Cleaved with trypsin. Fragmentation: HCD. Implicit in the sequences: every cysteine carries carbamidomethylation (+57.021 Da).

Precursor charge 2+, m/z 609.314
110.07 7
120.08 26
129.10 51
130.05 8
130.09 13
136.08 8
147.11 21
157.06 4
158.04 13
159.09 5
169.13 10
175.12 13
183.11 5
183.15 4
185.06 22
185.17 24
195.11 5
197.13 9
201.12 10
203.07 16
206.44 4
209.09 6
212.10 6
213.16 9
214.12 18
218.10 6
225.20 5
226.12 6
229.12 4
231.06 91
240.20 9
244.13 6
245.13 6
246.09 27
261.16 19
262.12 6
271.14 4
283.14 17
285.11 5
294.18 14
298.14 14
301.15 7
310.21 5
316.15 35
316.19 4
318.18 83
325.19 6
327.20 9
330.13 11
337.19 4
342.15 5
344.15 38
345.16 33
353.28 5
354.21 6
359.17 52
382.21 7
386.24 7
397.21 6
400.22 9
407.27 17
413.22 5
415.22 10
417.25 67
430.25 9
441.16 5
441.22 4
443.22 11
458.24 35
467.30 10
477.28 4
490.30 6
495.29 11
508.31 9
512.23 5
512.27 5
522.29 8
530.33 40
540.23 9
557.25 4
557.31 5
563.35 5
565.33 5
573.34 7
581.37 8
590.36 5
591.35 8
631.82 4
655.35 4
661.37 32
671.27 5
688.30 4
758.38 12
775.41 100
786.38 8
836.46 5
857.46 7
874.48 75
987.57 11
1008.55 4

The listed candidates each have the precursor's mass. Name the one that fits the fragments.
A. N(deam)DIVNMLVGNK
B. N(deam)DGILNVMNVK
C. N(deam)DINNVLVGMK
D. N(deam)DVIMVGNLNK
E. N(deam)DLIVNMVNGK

N(deam)DIVNMLVGNK, option A. The counts of b and y ions that match are 14 for A, 3 for B, 5 for C, 7 for D and 7 for E.

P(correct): 0.99
Ions assigned:
- y1, 147.11
- y2, 261.16
- y3, 318.18
- y4, 417.25
- y5, 530.33
- y6, 661.37
- y7, 775.41
- y8, 874.48
- y9, 987.57
- b2, 231.06
- b3, 344.15
- b4, 443.22
- b5, 557.25
- b6, 688.30
- y1-H2O, 129.10
- y1-NH3, 130.09
- y2-NH3, 244.13
- y3-NH3, 301.15
- y4-NH3, 400.22
- y7-NH3, 758.38
- y8-NH3, 857.46
- b5-NH3, 540.23
- b6-NH3, 671.27
- a2, 203.07
- a3, 316.15
- a4, 415.22
- int. IV-CO, 185.17
- int. DI-CO, 201.12
- int. IV, 213.16
- int. VN, 214.12
- int. NM-CO, 218.10
- int. DI, 229.12
- int. ML, 245.13
- int. NM, 246.09
- int. VGN, 271.14
- int. IVN, 327.20
- int. VNM, 345.16
- int. NML, 359.17
- int. IVNM, 458.24